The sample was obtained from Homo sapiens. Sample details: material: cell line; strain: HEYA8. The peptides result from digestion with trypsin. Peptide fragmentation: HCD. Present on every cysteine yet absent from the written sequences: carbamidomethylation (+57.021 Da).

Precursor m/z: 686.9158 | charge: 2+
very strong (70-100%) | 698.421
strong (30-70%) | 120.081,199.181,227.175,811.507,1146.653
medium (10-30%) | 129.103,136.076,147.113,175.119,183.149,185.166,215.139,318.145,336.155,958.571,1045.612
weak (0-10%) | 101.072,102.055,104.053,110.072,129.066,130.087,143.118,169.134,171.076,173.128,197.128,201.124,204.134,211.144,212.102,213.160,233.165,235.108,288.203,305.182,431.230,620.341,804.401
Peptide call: LLTSFLPAQ[Deamidated]LLR
How sure: 0.99
Formula: C65H109N15O17
Bond coverage: 7 of 11
Protein match: Amino acid transporter heavy chain SLC3A2 (SLC3A2, P08195)
Location: 440-451
Species: Homo sapiens
Precursor neutral mass: 1371.817 Da
Peak identities:
y6	698.421
F immonium	120.081
a2	199.181
y10	1146.653
b2	227.175
y7	811.507
y9	1045.612
y8	958.571
y1	175.119
int(TSF-H2O)	318.145
int(TSF)	336.155
int(LT)	215.139
int(LP-CO)	183.149
int(LT-H2O)	197.128
int(LP)	211.144
int(SF)	235.108
y2	288.203